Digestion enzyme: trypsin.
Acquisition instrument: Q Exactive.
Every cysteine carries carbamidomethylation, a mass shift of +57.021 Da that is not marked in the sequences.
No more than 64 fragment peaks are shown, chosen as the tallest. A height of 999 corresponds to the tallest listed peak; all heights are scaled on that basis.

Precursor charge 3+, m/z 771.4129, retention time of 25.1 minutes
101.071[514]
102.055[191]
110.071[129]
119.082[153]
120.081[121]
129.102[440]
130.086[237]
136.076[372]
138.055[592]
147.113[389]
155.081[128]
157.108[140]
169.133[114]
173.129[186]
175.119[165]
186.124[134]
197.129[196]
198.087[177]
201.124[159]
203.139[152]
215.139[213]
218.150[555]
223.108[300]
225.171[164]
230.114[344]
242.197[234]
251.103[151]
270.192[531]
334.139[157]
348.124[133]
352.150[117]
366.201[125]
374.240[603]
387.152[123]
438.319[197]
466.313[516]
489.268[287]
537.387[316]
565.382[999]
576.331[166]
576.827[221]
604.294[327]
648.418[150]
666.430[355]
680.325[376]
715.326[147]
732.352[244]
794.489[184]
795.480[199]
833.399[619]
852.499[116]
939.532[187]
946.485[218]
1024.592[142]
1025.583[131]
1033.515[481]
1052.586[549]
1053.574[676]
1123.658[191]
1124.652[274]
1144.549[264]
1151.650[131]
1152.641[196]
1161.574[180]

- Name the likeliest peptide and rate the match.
  RIPVVTQGSNVQSLTQDDGVAK, near certain

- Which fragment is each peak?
  147.113 [y1], 218.150 [y2], 374.240 [y4], 489.268 [y5], 604.294 [y6], 732.352 [y7], 833.399 [y8], 946.485 [y9], 1033.515 [y10], 1161.574 [y11], 270.192 [b2], 466.313 [b4], 565.382 [b5], 666.430 [b6], 794.489 [b7], 1052.586 [b10], 1151.650 [b11], 576.331 [b11²⁺], 129.102 [y1-H2O], 130.086 [y1-NH3], 201.124 [y2-NH3], 715.326 [y7-NH3], 1144.549 [y11-NH3], 175.119 [b3-H2O²⁺], 648.418 [b6-H2O], 242.197 [a2], 438.319 [a4], 537.387 [a5], 1024.592 [a10], 1123.658 [a11], 169.133 [int(PV-CO)], 197.129 [int(PV)], 215.139 [int(LT)], 230.114 [int(TQ)], 387.152 [int(DDGV)], 101.071 [immonium Q], 576.827 [b11²⁺ iso1]

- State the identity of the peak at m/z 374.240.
  You are looking at y4 at m/z 374.240, which corresponds to the last 4 residues (GVAK), charge 1+.

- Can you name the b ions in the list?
  b2, b4, b5, b6, b7, b10 and b11.

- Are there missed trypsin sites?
  1, namely after R1.